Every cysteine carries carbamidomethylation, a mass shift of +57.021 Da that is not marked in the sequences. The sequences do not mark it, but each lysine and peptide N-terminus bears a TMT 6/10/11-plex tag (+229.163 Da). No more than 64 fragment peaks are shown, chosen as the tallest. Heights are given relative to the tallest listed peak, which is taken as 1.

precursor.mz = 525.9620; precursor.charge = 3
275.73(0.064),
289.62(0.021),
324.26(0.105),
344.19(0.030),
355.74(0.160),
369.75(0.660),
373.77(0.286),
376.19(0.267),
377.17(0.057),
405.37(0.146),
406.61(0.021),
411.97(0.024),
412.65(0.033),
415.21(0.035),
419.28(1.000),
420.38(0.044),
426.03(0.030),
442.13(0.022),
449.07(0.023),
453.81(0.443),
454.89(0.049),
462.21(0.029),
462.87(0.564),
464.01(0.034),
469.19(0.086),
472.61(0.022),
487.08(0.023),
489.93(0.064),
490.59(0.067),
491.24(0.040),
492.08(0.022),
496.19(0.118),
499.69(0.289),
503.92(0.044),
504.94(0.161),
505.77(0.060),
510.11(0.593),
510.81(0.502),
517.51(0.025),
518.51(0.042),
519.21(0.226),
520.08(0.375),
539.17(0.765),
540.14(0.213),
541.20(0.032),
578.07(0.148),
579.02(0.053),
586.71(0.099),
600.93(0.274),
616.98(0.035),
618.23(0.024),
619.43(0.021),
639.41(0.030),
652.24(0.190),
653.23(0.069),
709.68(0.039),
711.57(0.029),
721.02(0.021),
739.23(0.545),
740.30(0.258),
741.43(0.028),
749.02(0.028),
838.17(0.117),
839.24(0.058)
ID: NPHCVSLYK
Est. probability: 0.99
Theoretical neutral mass: 1574.8645 Da; Precursor mass error: -0.2 ppm; Intensity explained: 72%; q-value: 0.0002; Protein: Dipeptidyl peptidase 8 (Dpp8, Q80YA7); Protein's organism: Mus musculus; Order not shown by the fragments: P2-H3
Peak identities:
275.73(0.064) (unassigned),
289.62(0.021) (unassigned),
324.26(0.105) (unassigned),
344.19(0.030) (b1),
355.74(0.160) (unassigned),
369.75(0.660) (b4(2+)),
373.77(0.286) (unassigned),
376.19(0.267) (y1),
377.17(0.057) (y1 iso1),
405.37(0.146) (unassigned),
406.61(0.021) (unassigned),
411.97(0.024) (unassigned),
412.65(0.033) (unassigned),
415.21(0.035) (unassigned),
419.28(1.000) (b5(2+)),
420.38(0.044) (unassigned),
426.03(0.030) (unassigned),
442.13(0.022) (unassigned),
449.07(0.023) (unassigned),
453.81(0.443) (b6-H2O(2+)),
454.89(0.049) (unassigned),
462.21(0.029) (unassigned),
462.87(0.564) (b6(2+)),
464.01(0.034) (unassigned),
469.19(0.086) (unassigned),
472.61(0.022) (unassigned),
487.08(0.023) (unassigned),
489.93(0.064) (unassigned),
490.59(0.067) (unassigned),
491.24(0.040) (unassigned),
492.08(0.022) (unassigned),
496.19(0.118) (unassigned),
499.69(0.289) (y6(2+)),
503.92(0.044) (unassigned),
504.94(0.161) (unassigned),
505.77(0.060) (unassigned),
510.11(0.593) (b7-H2O(2+)),
510.81(0.502) (unassigned),
517.51(0.025) (unassigned),
518.51(0.042) (unassigned),
519.21(0.226) (b7(2+)),
520.08(0.375) (precursor-H2O(3+)),
539.17(0.765) (y2),
540.14(0.213) (y2 iso1),
541.20(0.032) (unassigned),
578.07(0.148) (b3),
579.02(0.053) (b3 iso1),
586.71(0.099) (unassigned),
600.93(0.274) (b8(2+)),
616.98(0.035) (unassigned),
618.23(0.024) (unassigned),
619.43(0.021) (unassigned),
639.41(0.030) (unassigned),
652.24(0.190) (y3),
653.23(0.069) (y3 iso1),
709.68(0.039) (unassigned),
711.57(0.029) (unassigned),
721.02(0.021) (unassigned),
739.23(0.545) (y4),
740.30(0.258) (y4 iso1),
741.43(0.028) (unassigned),
749.02(0.028) (unassigned),
838.17(0.117) (y5),
839.24(0.058) (y5 iso1)

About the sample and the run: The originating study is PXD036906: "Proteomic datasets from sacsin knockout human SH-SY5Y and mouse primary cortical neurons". The sample originates from Mus musculus. The proteins were cleaved with trypsin. Fragment ions were generated by CID. Fragment tolerance: 0.5 m/z.